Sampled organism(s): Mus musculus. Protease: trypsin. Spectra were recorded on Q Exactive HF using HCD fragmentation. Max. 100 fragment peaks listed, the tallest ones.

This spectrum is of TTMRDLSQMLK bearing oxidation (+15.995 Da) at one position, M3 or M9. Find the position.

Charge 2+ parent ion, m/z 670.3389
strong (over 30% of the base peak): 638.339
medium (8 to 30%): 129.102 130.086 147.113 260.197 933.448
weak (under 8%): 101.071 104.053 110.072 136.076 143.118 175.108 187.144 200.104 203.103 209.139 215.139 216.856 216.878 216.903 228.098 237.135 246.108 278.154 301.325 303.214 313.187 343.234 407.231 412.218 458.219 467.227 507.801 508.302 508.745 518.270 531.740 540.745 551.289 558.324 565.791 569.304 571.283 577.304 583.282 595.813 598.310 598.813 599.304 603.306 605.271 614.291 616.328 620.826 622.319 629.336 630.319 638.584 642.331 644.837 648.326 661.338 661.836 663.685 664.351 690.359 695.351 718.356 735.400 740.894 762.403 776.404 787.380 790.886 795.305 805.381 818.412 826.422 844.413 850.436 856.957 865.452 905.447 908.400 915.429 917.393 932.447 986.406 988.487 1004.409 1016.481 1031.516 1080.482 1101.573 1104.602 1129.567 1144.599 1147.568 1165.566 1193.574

Checked against b5 at 605.271, b6 at 718.356 and b8 at 933.448: M9 fits, no fit for M3. Assigned site M9: TTMRDLSQM[+15.9949]LK.

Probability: 0.99
Peaks accounted for:
immonium Q 101.071
immonium M 104.053
y1-H2O 129.102
y1-NH3 130.086
y1 147.113
a2 175.108
b2 203.103
y2 260.197
y3-CH4SO 343.234
y3 407.231
b8-H2O 2+ 458.219
b8 2+ 467.227
y4-NH3 518.270
b9-H2O 2+ 531.740
b9 2+ 540.745
y5-CH4SO 558.324
b5 605.271
y5 622.319
precursor-CH4SO 2+ 638.339
precursor-H2O 2+ 661.338
precursor-H2O 2+ isotope 661.836
a6 690.359
b6 718.356
y6 735.400
b7-H2O 787.380
b7 805.381
y7 850.436
a8 905.447
b8-H2O 915.429
b8 933.448
b9-CH4SO 1016.481
b9 1080.482
b10-CH4SO 1129.567
a10 1165.566
b10 1193.574